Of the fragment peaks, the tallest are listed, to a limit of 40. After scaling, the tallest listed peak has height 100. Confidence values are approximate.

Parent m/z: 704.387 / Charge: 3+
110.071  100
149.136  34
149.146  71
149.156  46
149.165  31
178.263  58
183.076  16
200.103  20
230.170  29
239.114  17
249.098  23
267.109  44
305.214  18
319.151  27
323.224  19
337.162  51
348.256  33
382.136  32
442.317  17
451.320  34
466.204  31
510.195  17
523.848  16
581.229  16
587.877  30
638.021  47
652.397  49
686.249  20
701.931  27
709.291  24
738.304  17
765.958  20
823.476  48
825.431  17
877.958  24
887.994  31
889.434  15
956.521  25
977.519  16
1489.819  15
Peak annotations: y1 +K(+304.21) at 451.320 | y2^2+ +K(+304.21) at 442.317 | y3^2+ +Y at 523.848 | y4^2+ +Q at 587.877 | y5^2+ +E at 652.397 | y6^2+ +V at 701.931 | y7^2+ +Q at 765.958 | y8^2+ +D at 823.476 | y9^2+ +E at 887.994 | y10^2+ +H at 956.521 | y10^3+ at 638.021 | b2 +AQ at 200.103 | b3 +H at 337.162 | b4 +E at 466.204 | b5 +D at 581.229 | b6 +Q at 709.291 | b2-NH3 at 183.076 | b3-H2O at 319.151 | internal HE-CO at 239.114 | internal HE-H2O at 249.098 | internal HE at 267.109 | internal HED at 382.136 | internal QHED at 510.195 | imm(H) at 110.071 | intact tag at 305.214
Match: AQHEDQVEQYK(+304.21)K(+304.21)
Certainty: 99%
Mods: a TMTpro tag on K11 and a TMTpro tag on K12; Molecular formula: C80[13C]14H149N21[15N]4O29; Monoisotopic mass: 2110.1304 Da; Explained intensity: 64%; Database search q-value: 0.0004; From protein: Prelamin-A/C (Lmna, P48678); Order not shown by the fragments: A1-Q2

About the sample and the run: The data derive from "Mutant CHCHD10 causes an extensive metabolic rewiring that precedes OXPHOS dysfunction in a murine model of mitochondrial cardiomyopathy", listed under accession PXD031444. This one is from Mus musculus. Sample conditions: material: heart. The protease here was trypsin. Setup: Orbitrap Fusion Lumos, HCD.